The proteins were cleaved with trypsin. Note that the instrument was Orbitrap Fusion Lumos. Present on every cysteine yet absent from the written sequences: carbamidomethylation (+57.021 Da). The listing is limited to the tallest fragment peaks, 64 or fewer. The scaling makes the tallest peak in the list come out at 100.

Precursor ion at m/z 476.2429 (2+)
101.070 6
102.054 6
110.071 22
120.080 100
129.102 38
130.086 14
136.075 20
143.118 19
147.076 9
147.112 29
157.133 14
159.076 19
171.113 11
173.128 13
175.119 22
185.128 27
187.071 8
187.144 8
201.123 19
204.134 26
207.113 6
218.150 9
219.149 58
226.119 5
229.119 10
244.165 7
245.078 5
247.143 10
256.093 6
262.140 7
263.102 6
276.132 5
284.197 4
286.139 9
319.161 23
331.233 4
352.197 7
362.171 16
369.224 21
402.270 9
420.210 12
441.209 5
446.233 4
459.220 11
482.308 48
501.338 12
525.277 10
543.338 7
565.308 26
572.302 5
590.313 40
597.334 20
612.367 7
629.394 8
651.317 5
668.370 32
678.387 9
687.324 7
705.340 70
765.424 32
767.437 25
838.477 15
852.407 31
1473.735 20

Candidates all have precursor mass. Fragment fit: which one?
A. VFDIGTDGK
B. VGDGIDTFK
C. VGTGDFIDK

A; VFDIGTDGK. Matched b and y ions per candidate: 9 for A, 2 for B and 4 for C.

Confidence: confident, 99%
Annotated peaks: {"imm(F)": 120.080, "y7+": 705.340, "a2+": 219.149, "y6+": 590.313, "y1-H2O+": 129.102, "y8+": 852.407, "y1+": 147.112, "y2+": 204.134, "y3+": 319.161, "int GT": 159.076, "int DI-CO": 201.123, "int IG-CO": 143.118, "b3+": 362.171, "y1-NH3+": 130.086, "y4+": 420.210, "int IG": 171.113, "y5-H2O+": 459.220, "b2+": 247.143, "int DI": 229.119, "int DIG": 286.139, "y7-H2O+": 687.324, "int FD": 263.102, "y6-H2O+": 572.302}